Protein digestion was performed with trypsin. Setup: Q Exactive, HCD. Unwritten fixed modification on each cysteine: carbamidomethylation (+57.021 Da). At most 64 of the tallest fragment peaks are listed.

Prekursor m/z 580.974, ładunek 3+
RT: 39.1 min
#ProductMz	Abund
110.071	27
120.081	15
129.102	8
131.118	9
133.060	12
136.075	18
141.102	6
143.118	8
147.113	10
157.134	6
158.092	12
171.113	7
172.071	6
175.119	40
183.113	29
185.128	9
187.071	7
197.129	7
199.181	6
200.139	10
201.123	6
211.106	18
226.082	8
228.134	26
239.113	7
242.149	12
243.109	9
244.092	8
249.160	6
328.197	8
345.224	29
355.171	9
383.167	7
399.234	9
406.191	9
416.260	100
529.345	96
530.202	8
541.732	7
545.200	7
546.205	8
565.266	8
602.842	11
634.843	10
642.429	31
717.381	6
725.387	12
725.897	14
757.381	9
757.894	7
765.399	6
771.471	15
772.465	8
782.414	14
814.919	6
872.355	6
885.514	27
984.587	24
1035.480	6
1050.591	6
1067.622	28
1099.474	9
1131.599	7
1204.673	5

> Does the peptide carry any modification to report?
Modified: yes (oxidation on M7).

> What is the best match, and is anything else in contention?
1. LNGSTHM[+15.9949]VNELIAGLR 99%

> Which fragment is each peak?
110.071 [imm H]; 143.118 [internal GL-CO]; 157.134 [internal IA-CO]; 158.092 [y1-NH3]; 171.113 [internal GL]; 172.071 [internal NG]; 175.119 [y1]; 185.128 [internal IA]; 200.139 [a2]; 211.106 [b2-NH3]; 226.082 [internal NE-H2O]; 228.134 [b2]; 239.113 [internal TH]; 242.149 [internal IAG]; 244.092 [internal NE]; 328.197 [y3-NH3]; 345.224 [y3]; 383.167 [internal GSTH]; 399.234 [y4-NH3]; 416.260 [y4]; 529.345 [y5]; 541.732 [b10-NH3(2+)]; 602.842 [y11-CH4SO(2+)]; 634.843 [y11(2+)]; 642.429 [y6]; 771.471 [y7]; 885.514 [y8]; 984.587 [y9]; 1035.480 [b10-CH4SO]; 1067.622 [y10-CH4SO]; 1099.474 [b10]; 1204.673 [y11-CH4SO]

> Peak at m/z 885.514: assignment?
Identity of m/z 885.514: y8 - the last 8 residues (NELIAGLR), charge 1+.

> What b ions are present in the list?
b2 and b10.

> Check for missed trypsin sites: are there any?
No missed cleavages.

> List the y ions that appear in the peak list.
y1, y3, y4, y5, y6, y7, y8, y9 and y11.